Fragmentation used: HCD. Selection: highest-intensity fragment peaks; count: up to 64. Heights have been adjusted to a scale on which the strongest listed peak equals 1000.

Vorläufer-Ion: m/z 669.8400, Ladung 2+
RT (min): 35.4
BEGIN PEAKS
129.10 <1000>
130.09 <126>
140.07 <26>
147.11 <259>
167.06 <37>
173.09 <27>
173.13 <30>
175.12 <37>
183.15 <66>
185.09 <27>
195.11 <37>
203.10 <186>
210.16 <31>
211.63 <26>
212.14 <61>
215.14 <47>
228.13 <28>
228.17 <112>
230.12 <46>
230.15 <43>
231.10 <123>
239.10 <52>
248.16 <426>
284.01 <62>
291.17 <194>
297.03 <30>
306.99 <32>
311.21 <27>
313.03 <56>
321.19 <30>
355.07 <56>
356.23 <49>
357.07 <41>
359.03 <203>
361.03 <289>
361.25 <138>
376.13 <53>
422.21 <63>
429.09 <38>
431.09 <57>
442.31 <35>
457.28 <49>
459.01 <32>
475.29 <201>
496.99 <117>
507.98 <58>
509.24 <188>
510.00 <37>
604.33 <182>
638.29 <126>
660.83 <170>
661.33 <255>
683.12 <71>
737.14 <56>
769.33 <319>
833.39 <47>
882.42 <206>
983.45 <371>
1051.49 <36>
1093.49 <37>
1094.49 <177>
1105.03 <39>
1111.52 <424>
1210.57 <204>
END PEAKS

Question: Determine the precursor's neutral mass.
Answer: Applying (m/z − 1.00728) × 2 yields 1337.665 Da.

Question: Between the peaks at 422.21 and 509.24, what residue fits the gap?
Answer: The gap amounts to 87.03; the matching residue is serine (S) at residue mass 87.03.

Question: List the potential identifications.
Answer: {"KVQTIMESMGSK": 0.99}

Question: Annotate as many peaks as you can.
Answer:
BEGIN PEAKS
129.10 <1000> y1-H2O+
130.09 <126> y1-NH3+
140.07 <26> n/a
147.11 <259> y1+
167.06 <37> n/a
173.09 <27> n/a
173.13 <30> n/a
175.12 <37> n/a
183.15 <66> n/a
185.09 <27> n/a
195.11 <37> n/a
203.10 <186> n/a
210.16 <31> b2-H2O+
211.63 <26> n/a
212.14 <61> n/a
215.14 <47> internal TI
228.13 <28> internal VQ
228.17 <112> b2+
230.12 <46> internal QT
230.15 <43> n/a
231.10 <123> n/a
239.10 <52> n/a
248.16 <426> n/a
284.01 <62> n/a
291.17 <194> y3+
297.03 <30> n/a
306.99 <32> n/a
311.21 <27> n/a
313.03 <56> n/a
321.19 <30> n/a
355.07 <56> n/a
356.23 <49> b3+
357.07 <41> n/a
359.03 <203> n/a
361.03 <289> n/a
361.25 <138> n/a
376.13 <53> n/a
422.21 <63> y4+
429.09 <38> n/a
431.09 <57> n/a
442.31 <35> n/a
457.28 <49> b4+
459.01 <32> n/a
475.29 <201> n/a
496.99 <117> n/a
507.98 <58> n/a
509.24 <188> y5+
510.00 <37> n/a
604.33 <182> n/a
638.29 <126> y6+
660.83 <170> prec-H2O++
661.33 <255> prec-NH3++
683.12 <71> n/a
737.14 <56> n/a
769.33 <319> y7+
833.39 <47> n/a
882.42 <206> y8+
983.45 <371> y9+
1051.49 <36> n/a
1093.49 <37> y10-H2O+
1094.49 <177> y10-NH3+
1105.03 <39> n/a
1111.52 <424> y10+
1210.57 <204> y11+
END PEAKS